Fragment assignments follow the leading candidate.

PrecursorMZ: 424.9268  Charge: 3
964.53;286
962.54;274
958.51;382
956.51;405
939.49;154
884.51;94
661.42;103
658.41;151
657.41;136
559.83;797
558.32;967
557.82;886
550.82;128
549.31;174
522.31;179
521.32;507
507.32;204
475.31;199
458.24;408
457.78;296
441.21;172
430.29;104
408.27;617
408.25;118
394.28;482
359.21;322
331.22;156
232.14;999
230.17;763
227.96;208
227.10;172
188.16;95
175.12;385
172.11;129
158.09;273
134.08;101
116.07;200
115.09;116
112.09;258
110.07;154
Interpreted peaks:
175.12: y1
232.14: y2
458.24: y4
408.25: y5 2+
457.78: y6 2+
359.21: b1
408.27: b3 2+
521.32: b5 2+
158.09: y1-NH3
441.21: y4-NH3
331.22: a1
430.29: a2
112.09: imm(R-NH3)
230.17: intact tag
First choice: (+229.16)-EVK(+229.16)PEGR [99%]
Molecular formula: C50[13C]8H99N13[15N]2O16; Precursor mass error: -1.4 ppm; Share of listed intensity explained: 43%; Bonds covered: 5 of 6; Protein: Probable ubiquitin carboxyl-terminal hydrolase FAF (faf, P55824); Species: Drosophila melanogaster; Neutral mass: 1271.759 Da; Stretches of unproven order: P4-E5

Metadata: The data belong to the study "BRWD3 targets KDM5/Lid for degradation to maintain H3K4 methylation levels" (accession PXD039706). The sample under study is from Drosophila melanogaster. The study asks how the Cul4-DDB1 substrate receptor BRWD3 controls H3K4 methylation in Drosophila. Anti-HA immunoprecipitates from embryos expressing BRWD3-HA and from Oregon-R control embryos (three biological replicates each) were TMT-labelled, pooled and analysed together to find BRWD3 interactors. Conditions of this sample: material: embryos; time: 18-24 h after egg laying; extract: anti-HA immunoprecipitation; mixed conditions: BRWD3-HA IP and Oregon-R control IP, 3 replicates each. Digestion was done with trypsin. Acquired on Orbitrap Fusion with HCD.